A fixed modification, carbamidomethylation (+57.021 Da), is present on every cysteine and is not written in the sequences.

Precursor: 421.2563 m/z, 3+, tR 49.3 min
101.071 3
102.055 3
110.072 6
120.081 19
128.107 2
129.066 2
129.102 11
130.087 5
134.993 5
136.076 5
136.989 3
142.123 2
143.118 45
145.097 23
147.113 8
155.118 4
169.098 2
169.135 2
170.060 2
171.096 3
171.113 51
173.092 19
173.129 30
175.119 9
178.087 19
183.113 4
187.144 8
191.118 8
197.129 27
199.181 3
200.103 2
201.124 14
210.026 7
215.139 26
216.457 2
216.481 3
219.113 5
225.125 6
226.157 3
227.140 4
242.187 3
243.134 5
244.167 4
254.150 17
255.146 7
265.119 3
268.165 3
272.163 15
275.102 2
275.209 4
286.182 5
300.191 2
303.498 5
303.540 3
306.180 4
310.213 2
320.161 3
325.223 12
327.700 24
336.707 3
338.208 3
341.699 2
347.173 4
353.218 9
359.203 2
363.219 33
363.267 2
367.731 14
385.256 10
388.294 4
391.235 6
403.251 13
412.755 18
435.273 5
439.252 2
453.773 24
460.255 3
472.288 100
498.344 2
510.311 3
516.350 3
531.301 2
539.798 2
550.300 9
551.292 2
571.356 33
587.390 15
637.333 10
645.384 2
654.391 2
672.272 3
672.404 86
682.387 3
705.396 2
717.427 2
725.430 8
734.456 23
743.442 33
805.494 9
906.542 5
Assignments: 215.139 [a2] | 453.773 [y8^2] | 734.456 [y6] | 120.081 [Imm-F] | 587.390 [y5] | 367.731 [y6^2] | 403.251 [y7^2] | 129.102 [y1-H2O] | 805.494 [y7] | 147.113 [y1] | 225.125 [b2-H2O] | 130.087 [y1-NH3] | 906.542 [y8] | 243.134 [b2] | 275.209 [y2] | 388.294 [y3] | 101.071 [Imm-Q] | 510.311 [y9^2] | 516.350 [y4] | 102.055 [a1] | 338.208 [b3-H2O] | 439.252 [b4-H2O] | 498.344 [y4-H2O] | 717.427 [y6-NH3]
Possible identities: {"ELITAFAQLKK": "99%"}
Modified residues: none | Chemical formula: C59H100N14O16 | Calculated mass: 1260.7442 Da | Error: +2.3 ppm | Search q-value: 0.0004 | Measured neutral mass: 1260.747 Da
Looks chimeric with: VATVSLPR, 2+, precursor 421.76. Ions: 171.113 [b2] | 175.119 [y1] | 272.163 [b3] | 385.256 [y3] | 472.288 [y4] | 571.356 [y5] | 672.404 [y6] | 743.442 [y7]

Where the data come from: Source species: Cohnella sp. Culture supernatants in LDS buffer, short NuPAGE run, in-gel trypsin digestion; nanoLC C18 110 min gradient on Q Exactive HF-X, positive DDA HCD; MaxQuant LFQ. Sample conditions: strain: 56 VKM B-36720; genome: JAZDQE000000000; material: culture supernatant (secretome); extract: in-gel tryptic digest. Protease used: trypsin. Ion dissociation was performed by HCD.